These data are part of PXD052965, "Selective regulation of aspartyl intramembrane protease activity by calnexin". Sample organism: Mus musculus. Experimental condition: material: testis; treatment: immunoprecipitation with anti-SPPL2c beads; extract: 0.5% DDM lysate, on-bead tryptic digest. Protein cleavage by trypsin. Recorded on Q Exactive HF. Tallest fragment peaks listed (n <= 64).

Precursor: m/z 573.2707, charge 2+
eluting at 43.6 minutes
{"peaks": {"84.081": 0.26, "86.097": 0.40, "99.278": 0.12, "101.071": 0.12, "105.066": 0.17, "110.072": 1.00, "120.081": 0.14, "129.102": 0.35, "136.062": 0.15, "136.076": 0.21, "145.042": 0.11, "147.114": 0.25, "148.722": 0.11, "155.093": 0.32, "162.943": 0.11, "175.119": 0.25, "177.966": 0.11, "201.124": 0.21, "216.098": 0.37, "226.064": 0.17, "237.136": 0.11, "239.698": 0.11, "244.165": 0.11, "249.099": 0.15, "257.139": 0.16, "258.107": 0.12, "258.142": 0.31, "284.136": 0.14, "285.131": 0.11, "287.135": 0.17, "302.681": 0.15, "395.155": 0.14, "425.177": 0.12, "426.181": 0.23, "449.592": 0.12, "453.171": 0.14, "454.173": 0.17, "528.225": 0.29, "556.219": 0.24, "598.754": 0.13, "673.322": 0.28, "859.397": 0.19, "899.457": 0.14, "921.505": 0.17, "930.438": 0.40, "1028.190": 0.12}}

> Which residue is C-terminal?
Arginine (R).

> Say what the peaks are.
175.119: y1 +R; 673.322: y7; 859.397: y8 +W; 930.438: y9 +A; 216.098: b2 +SQ; 287.135: b3 +A; 101.071: imm Q

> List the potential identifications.
* SQAWAEGGSPR | 99%

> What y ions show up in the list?
y1, y7, y8 and y9.

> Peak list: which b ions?
b2 and b3.

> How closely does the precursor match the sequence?
The theoretical m/z is 573.2703, which gives an error of +0.6 ppm.

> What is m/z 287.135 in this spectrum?
The identity of the m/z 287.135 peak is b3: the first 3 residues (SQA), charge 1+.